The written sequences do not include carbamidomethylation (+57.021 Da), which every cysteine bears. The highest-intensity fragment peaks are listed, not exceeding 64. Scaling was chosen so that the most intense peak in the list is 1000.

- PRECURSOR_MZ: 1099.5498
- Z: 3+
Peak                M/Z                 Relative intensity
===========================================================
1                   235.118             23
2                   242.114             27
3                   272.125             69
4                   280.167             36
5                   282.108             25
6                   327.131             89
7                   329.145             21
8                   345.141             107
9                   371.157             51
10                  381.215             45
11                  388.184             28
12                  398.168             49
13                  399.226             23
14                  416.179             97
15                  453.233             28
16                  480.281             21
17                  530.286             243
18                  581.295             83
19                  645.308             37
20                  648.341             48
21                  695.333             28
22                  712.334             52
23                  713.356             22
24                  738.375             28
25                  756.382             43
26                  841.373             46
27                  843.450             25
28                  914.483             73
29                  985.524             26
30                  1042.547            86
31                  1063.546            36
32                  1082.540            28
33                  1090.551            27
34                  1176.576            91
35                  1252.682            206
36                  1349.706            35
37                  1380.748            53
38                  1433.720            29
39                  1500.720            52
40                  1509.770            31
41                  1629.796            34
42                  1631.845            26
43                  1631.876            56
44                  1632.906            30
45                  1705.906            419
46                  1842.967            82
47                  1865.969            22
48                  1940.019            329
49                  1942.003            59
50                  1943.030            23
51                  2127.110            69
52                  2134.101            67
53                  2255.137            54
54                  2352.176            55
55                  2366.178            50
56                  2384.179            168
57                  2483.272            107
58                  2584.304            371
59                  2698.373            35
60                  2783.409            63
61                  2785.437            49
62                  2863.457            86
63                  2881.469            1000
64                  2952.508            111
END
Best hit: SGAEAPSITVEEWPHPVEQPLGAAVVDHFAR
How sure: 99%
PTMs: none
Formula: C148H222N40O46
Mass error: +0.4 ppm
Matched intensity: 74%
Bond coverage: 18 of 30
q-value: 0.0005
Source protein: Ribosomal RNA small subunit methyltransferase C (rsmC, A0ABY3Z1P8)
Location: 373-403
Precursor neutral mass: 3295.628 Da
Fragment ions: internal PH (235.118) | internal AEA (272.125) | b4-H2O (327.131) | internal GAEA (329.145) | b4 (345.141) | a5 (388.184) | b5-H2O (398.168) | internal PSIT (399.226) | b5 (416.179) | y4 (530.286) | y5 (645.308) | b8-H2O (695.333) | b8 (713.356) | y7 (843.450) | y8 (914.483) | y9 (985.524) | y10 (1042.547) | y19++ (1063.546) | y12 (1252.682) | y13 (1380.748) | y14 (1509.770) | y16 (1705.906) | y17 (1842.967) | y18 (1940.019) | y21-H2O (2366.178) | y21 (2384.179) | y22 (2483.272) | y23 (2584.304) | y26-H2O (2863.457) | y26 (2881.469) | y27 (2952.508)

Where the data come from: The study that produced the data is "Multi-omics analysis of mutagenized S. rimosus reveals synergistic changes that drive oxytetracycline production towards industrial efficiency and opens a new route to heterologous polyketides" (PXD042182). The sample was taken from Streptomyces rimosus subsp. rimosus. The sample: material: cells. The enzyme used for digestion was trypsin. Source instrument: Q Exactive HF. Processing: isotope clusters collapsed and converted to charge 1; other peaks left as measured.